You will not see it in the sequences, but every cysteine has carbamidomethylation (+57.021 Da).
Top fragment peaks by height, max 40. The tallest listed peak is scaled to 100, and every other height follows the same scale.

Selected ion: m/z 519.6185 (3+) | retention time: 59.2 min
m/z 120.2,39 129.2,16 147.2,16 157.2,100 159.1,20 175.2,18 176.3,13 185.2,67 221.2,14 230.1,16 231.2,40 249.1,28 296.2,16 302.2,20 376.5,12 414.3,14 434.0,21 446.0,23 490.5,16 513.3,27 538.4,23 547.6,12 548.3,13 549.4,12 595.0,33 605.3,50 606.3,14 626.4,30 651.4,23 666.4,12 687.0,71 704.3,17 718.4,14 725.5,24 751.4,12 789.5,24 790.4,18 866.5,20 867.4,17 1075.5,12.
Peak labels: 147.2 -> y1 | 704.3 -> y6 | 1075.5 -> y9 | 538.4 -> y9^2 | 595.0 -> y10^2 | 651.4 -> y11^2 | 687.0 -> y12^2 | 185.2 -> b2 | 725.5 -> b7 | 129.2 -> y1-H2O | 157.2 -> a2 | 159.1 -> imm(W)
Rank 1: ALALLNEKGENAWK
Est. probability: 65%
Could also be: AIALLNEKGENAWK (prob. 30%)
These differ only by I and L, which have the same mass.

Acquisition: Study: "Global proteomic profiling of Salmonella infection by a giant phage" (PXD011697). Sample details: organism: Salmonella enterica serovar Typhimurium; material: cells; medium: M9CA medium with glucose. Cleaved with trypsin. The spectra were recorded on Orbitrap Fusion Lumos. Low-resolution MS/MS; allow 0.5 m/z on fragment masses.